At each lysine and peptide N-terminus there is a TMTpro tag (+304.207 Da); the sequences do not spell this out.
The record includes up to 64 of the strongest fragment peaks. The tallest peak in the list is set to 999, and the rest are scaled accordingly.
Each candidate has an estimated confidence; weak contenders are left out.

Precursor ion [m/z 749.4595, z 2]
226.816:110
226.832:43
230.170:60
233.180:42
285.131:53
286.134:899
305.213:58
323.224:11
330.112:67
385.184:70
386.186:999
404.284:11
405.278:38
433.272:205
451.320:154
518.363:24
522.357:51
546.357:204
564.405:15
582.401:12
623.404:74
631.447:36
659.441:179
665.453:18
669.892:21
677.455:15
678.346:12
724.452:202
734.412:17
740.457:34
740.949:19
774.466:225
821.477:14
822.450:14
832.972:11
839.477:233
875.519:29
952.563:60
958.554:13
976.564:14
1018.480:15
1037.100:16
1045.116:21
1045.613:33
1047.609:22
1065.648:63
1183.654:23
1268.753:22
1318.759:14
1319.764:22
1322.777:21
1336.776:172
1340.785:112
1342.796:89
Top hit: QLIN(+0.98)TTAK
Reliability: confident, 99%
Modifications: deamidation on N4; Elemental formula: C54[13C]14H118N12[15N]4O20; Calculated mass: 1496.9059 Da; Precursor mass error: -1.0 ppm; Bonds covered: 7 of 7; Source protein: Protein translocase subunit SecD (secD, Q6MKZ2); Location: 194-201; Organism: Bdellovibrio bacteriovorus; Order not fixed by the main ion series: none
Peak assignments: y5 = 839.477; b4 = 774.466; b1 = 433.272; b2 = 546.357; y4 = 724.452; b3 = 659.441; y1 = 451.320; y3 = 623.404; y7 = 1065.648; y6 = 952.563; whole tag = 305.213; y2 = 522.357; a1 = 405.278; a3 = 631.447; precursor-H2O 2+ = 740.457; b5 = 875.519; a2 = 518.363; b7 = 1047.609; precursor-NH3 2+ = 740.949; b6 = 976.564; y5-NH3 = 822.450; b6-H2O = 958.554

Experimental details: The enzyme used for digestion was trypsin. Analysis was carried out on Orbitrap Fusion Lumos.